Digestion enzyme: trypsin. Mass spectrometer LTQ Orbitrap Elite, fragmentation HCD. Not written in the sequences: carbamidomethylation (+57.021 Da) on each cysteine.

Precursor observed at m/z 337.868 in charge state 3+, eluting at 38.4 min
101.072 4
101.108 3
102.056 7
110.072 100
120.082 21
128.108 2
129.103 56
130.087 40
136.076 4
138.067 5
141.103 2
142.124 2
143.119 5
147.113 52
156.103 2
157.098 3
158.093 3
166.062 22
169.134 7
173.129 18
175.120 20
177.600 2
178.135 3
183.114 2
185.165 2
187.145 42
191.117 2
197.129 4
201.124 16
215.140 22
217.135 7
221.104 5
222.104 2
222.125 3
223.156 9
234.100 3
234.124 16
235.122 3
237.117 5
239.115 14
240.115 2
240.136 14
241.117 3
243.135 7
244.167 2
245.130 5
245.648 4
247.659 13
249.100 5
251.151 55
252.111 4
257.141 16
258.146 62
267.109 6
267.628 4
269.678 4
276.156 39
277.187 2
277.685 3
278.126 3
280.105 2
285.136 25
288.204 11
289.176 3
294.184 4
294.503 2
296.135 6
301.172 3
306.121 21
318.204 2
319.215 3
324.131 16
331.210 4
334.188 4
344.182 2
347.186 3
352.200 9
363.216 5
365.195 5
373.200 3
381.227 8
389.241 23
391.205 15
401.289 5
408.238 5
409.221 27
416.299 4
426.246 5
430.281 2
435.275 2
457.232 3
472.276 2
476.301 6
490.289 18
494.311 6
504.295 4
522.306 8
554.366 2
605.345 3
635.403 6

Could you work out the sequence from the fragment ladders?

The precursor is at m/z 337.868, its charge is 3+, and its neutral mass is 1010.582 Da.

The y series is read from the C-terminus and starts from water plus a proton (19.018):
y1 147.113: +128.095 = K
y2 276.156: +129.043 = E
y3 389.241: +113.085 = L/I
y4 490.289: +101.048 = T
Between the last y ion and the whole peptide (MH+): 521.30 = a stretch of undetermined residues

b series, read from the N-terminus, beginning at a proton (1.007):
b2 251.151: +250.144 = tentatively H + L/I, order unknown
b3 352.200: +101.049 = T
b4 409.221: +57.021 = G
b5 522.306: +113.085 = L/I

That gives [gap 250.144]TGLTLEK; these steps do not settle the rest. Mass does not tell L from I, so L stands for either.

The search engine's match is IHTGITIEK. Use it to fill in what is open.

- IH: calculated 250.143, observed 250.144
Total: 1010.576 Da calculated, 1010.582 Da from the precursor.

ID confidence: near certain, 99%
Fragment annotation:
* 147.113 = y1
* 276.156 = y2
* 389.241 = y3
* 490.289 = y4
* 245.648 = y4²⁺
* 381.227 = y7²⁺
* 251.151 = b2
* 352.200 = b3
* 409.221 = b4
* 522.306 = b5
* 129.103 = y1-H2O
* 130.087 = y1-NH3
* 258.146 = y2-H2O
* 472.276 = y4-H2O
* 334.188 = b3-H2O
* 504.295 = b5-H2O
* 605.345 = b6-H2O
* 223.156 = a2
* 494.311 = a5
* 187.145 = int. IT-CO
* 197.129 = int. IT-H2O
* 215.140 = int. IT
* 221.104 = int. HT-H2O
* 239.115 = int. HT
* 243.135 = int. IE
* 278.126 = int. HTG-H2O
* 296.135 = int. HTG
* 344.182 = int. TIE
* 101.108 = immonium K
* 102.056 = immonium E
* 110.072 = immonium H